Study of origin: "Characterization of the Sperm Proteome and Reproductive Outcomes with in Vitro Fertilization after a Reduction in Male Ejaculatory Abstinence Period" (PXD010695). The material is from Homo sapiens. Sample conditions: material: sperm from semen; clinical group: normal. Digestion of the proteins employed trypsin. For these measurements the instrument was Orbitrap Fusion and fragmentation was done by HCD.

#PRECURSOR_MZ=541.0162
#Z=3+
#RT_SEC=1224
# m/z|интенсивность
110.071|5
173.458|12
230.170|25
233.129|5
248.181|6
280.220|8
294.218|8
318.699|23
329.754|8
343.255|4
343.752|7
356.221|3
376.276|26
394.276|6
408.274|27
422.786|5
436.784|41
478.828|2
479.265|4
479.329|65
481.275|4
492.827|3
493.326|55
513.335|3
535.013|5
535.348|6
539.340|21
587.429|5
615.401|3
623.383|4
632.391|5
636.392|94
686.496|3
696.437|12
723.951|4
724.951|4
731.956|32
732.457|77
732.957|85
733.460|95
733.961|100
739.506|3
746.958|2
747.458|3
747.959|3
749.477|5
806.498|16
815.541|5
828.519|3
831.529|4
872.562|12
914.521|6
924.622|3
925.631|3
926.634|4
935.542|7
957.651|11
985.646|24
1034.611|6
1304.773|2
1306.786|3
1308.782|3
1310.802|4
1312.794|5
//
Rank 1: (tmt)-K(tmt)VEGLPYK(tmt) - 99%
Modifications: a TMT 6/10/11-plex tag on the N-terminus, a TMT 6/10/11-plex tag on K1 and a TMT 6/10/11-plex tag on K8
Formula: C68[13C]12H132N13[15N]3O18
Cleavages seen: 7 of 7
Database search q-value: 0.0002
Protein match: Cilia- and flagella-associated protein 107 (CFAP107, Q8N1D5)
Ion assignments: 230.17 is tag ion | 294.22 is b_1++ | 318.70 is y_3++ | 343.75 is b_2++ | 376.28 is y_1 | 408.27 is b_3++ | 436.78 is b_4++ | 493.33 is b_5++ | 535.01 is precursor-H2O+++ | 535.35 is precursor-H2O+++ isotope | 539.34 is y_2 | 587.43 is b_1 | 623.38 is b_7++ | 636.39 is y_3 | 686.50 is b_2 | 732.46 is y_4-NH3 | 749.48 is y_4 | 806.50 is y_5 | 815.54 is b_3 | 872.56 is b_4 | 935.54 is y_6 | 957.65 is a_5 | 985.65 is b_5 | 1034.61 is y_7